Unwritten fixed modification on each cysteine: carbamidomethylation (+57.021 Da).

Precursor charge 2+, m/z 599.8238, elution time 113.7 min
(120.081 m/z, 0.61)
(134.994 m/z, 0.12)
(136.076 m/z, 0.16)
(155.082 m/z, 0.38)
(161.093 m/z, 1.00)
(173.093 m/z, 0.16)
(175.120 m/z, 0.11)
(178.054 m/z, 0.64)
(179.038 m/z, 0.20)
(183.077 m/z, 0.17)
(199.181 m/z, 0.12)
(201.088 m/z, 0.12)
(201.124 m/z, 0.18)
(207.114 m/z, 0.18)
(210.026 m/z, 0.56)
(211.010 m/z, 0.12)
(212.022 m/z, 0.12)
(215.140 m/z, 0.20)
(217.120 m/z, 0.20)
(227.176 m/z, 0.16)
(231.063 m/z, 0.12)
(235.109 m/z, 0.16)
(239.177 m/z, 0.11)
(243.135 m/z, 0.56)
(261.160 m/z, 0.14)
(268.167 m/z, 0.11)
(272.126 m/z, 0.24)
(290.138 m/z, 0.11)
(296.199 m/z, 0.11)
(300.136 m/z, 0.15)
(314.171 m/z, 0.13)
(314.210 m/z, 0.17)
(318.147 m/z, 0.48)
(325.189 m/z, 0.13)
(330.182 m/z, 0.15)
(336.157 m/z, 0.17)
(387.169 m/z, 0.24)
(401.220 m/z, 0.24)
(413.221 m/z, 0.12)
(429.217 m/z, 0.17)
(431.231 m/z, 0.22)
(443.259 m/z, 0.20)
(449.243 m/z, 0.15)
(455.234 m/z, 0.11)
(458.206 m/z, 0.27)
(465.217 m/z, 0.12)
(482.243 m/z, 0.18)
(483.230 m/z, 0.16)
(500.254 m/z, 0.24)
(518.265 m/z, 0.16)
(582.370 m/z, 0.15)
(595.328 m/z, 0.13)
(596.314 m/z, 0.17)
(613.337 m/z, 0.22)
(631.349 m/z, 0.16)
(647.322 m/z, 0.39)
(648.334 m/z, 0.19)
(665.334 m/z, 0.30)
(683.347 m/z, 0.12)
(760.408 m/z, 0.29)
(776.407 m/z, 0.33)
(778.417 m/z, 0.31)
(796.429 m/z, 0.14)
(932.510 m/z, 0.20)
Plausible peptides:
#1 FSTFLSLLEAA - 99%
Modified residues: none
Calculated monoisotopic mass: 1197.6281 Da
Precursor error: +4.1 ppm
Backbone bonds with an ion: 8 of 10
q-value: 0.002
From protein: Periostin (POSTN, Q15063)
Position in protein: 509-519
Organism: Homo sapiens
Precursor neutral mass: 1197.633 Da
Peak identities: 161.093 -> y2, 120.081 -> F immonium, 318.147 -> b3-H2O, 778.417 -> b7-H2O, 665.334 -> b6-H2O, 272.126 -> y3-H2O, 207.114 -> a2, 336.157 -> b3, 314.210 -> int(LSL), 596.314 -> b5, 483.230 -> b4, 235.109 -> b2, 449.243 -> int(STFL), 796.429 -> b7, 314.171 -> int(LEA), 465.217 -> b4-H2O, 683.347 -> b6, 290.138 -> y3, 296.199 -> int(LSL-H2O), 455.234 -> a4

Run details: The sample was prepared from Homo sapiens. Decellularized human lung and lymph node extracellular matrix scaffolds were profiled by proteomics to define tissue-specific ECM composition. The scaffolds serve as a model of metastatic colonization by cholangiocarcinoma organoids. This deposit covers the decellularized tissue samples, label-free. Sample conditions: material: decellularized lung tissue. The proteins underwent trypsin digestion. How were the spectra acquired? On Orbitrap Fusion Lumos, using HCD.